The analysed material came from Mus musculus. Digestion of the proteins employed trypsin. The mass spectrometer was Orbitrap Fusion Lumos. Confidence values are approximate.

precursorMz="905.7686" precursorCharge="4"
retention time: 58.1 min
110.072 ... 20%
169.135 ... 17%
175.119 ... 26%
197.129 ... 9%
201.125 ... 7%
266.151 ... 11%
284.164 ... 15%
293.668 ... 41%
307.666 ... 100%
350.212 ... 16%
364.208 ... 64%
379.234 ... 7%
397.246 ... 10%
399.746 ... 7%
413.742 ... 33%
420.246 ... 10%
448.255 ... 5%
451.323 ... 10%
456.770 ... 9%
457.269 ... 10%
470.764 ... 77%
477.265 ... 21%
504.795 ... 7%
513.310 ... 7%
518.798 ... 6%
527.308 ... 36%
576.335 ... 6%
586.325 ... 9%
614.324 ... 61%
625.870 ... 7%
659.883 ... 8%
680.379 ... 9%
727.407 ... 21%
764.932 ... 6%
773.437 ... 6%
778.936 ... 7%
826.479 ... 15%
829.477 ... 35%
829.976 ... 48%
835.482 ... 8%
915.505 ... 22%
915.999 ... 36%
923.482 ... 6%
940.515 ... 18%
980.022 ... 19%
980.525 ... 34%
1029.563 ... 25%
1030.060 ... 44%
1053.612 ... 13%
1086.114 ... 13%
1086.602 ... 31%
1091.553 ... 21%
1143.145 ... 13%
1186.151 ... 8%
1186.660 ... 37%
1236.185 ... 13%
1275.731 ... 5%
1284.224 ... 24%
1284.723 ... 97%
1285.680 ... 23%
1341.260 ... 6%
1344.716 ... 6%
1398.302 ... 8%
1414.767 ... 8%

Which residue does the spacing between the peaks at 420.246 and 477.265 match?
The gap comes to 57.019. The residue that fits is glycine (G), residue mass 57.021.

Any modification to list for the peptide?
Yes, it carries a TMTpro tag on the N-terminus.

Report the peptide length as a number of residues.
The peptide is 31 residues long.

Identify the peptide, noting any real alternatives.
[TMTpro]-DGHLVNLPVSLLVEGDIIALRPGQESFASLR, probable

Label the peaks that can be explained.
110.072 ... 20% immonium H
169.135 ... 17% internal-PV-CO
175.119 ... 26% y1
197.129 ... 9% internal-PV
201.125 ... 7% internal-SL
266.151 ... 11% internal-PVS-H2O
284.164 ... 15% internal-PVS
293.668 ... 41% n/a
307.666 ... 100% b3^2+
350.212 ... 16% n/a
364.208 ... 64% b4^2+
379.234 ... 7% n/a
397.246 ... 10% internal-LPVS
399.746 ... 7% n/a
413.742 ... 33% b5^2+
420.246 ... 10% b1
448.255 ... 5% n/a
451.323 ... 10% n/a
456.770 ... 9% n/a
457.269 ... 10% n/a
470.764 ... 77% b6^2+
477.265 ... 21% b2
504.795 ... 7% n/a
513.310 ... 7% n/a
518.798 ... 6% b7-NH3^2+
527.308 ... 36% b7^2+
576.335 ... 6% n/a
586.325 ... 9% a3
614.324 ... 61% b3
625.870 ... 7% n/a
659.883 ... 8% b10-H2O^2+
680.379 ... 9% y6
727.407 ... 21% b4
764.932 ... 6% n/a
773.437 ... 6% n/a
778.936 ... 7% n/a
826.479 ... 15% b5
829.477 ... 35% y15^2+
829.976 ... 48% y15^2+ iso1
835.482 ... 8% n/a
915.505 ... 22% y17^2+
915.999 ... 36% y17^2+ iso1
923.482 ... 6% n/a
940.515 ... 18% b6
980.022 ... 19% y18^2+
980.525 ... 34% y18^2+ iso1
1029.563 ... 25% y19^2+
1030.060 ... 44% y19^2+ iso1
1053.612 ... 13% b7
1086.114 ... 13% n/a
1086.602 ... 31% n/a
1091.553 ... 21% y10
1143.145 ... 13% n/a
1186.151 ... 8% y22^2+
1186.660 ... 37% n/a
1236.185 ... 13% n/a
1275.731 ... 5% n/a
1284.224 ... 24% y24^2+
1284.723 ... 97% n/a
1285.680 ... 23% n/a
1341.260 ... 6% n/a
1344.716 ... 6% n/a
1398.302 ... 8% n/a
1414.767 ... 8% y13-NH3

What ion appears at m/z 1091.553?
The peak at m/z 1091.553 belongs to y10, i.e. the last 10 residues (PGQESFASLR), charge 1+.